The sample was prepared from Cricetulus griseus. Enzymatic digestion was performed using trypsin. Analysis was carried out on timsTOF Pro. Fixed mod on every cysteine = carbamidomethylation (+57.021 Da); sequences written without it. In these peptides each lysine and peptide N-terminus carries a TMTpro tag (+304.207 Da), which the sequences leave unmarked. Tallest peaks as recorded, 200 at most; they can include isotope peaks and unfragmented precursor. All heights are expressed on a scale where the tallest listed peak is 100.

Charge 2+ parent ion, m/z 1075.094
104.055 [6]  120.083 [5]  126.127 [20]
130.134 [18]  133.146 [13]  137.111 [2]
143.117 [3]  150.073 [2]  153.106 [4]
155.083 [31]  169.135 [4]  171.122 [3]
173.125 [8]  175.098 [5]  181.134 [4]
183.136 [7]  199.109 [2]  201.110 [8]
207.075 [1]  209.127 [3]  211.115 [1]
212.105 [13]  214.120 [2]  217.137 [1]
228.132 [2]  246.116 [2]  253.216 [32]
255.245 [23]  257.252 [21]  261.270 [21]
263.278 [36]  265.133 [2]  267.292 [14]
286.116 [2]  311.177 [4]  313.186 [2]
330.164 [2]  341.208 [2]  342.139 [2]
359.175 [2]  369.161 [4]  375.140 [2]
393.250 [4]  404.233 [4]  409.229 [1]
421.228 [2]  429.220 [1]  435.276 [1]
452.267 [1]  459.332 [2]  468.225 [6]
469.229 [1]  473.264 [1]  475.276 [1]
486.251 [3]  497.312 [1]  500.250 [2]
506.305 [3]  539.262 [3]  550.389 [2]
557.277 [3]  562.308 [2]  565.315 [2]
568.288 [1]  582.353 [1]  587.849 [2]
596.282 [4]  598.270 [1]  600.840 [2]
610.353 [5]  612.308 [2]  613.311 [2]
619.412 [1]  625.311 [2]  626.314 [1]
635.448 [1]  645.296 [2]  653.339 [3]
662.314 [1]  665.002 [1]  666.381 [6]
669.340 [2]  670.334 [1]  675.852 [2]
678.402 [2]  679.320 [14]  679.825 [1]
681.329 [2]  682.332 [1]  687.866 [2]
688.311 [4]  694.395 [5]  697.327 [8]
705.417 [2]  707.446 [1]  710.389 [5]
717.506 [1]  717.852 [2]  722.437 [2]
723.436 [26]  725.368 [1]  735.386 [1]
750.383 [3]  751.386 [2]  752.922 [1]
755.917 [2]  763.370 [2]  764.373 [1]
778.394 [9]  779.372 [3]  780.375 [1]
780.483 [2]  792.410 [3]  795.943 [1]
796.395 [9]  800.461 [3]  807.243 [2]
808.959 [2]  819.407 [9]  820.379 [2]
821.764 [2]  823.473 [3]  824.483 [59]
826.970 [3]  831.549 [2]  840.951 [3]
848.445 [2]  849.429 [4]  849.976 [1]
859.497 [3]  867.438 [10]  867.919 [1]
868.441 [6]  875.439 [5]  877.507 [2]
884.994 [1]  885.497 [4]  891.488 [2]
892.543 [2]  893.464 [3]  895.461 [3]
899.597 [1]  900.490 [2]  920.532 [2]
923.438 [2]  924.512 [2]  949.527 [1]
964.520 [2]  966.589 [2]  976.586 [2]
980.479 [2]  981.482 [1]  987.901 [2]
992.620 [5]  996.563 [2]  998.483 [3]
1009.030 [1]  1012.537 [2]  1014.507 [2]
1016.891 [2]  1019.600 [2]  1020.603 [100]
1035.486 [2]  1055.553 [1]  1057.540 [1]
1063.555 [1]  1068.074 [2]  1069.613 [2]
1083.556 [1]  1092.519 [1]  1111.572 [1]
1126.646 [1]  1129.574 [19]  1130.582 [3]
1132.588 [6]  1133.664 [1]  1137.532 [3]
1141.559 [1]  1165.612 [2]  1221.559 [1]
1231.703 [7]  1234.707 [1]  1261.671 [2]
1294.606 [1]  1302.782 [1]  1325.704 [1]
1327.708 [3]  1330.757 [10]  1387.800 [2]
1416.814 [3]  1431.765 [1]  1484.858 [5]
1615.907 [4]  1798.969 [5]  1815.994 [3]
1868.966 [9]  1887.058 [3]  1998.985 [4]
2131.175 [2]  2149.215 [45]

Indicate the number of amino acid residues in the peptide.
A total of 19 residues.

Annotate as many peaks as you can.
819.407 -> y8, 1129.574 -> y12, 1325.704 -> y14, 610.353 -> b3, 723.436 -> b4, 824.483 -> b5, 1020.603 -> b7, 1231.703 -> b10, 1330.757 -> b11, 1387.800 -> b12, 1484.858 -> b13, 1615.907 -> b14, 1815.994 -> b16, 1887.058 -> b17, 1014.507 -> y11-H2O, 1111.572 -> y12-H2O, 705.417 -> b4-H2O, 582.353 -> a3, 1302.782 -> a11, 212.105 -> internal PGG, 214.120 -> internal GGV, 429.220 -> internal PMTV, 500.250 -> internal PMTVA, 104.055 -> immonium M, 120.083 -> immonium F, 126.127 -> reporter, 130.134 -> reporter, 133.146 -> reporter, 1130.582 -> y12+i

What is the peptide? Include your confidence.
ASFITPVPGGVGPMTVAML
How sure: 99%

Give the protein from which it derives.
C-1-tetrahydrofolate synthase, cytoplasmic (H671_5g14786, A0A061HZ51), residues 265 to 283 (other genes whose proteins hold it: 5).

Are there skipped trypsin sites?
No, none.

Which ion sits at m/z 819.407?
m/z: 819.407 | Ion: y8 | Description: the last 8 residues (GPMTVAML), charge 1+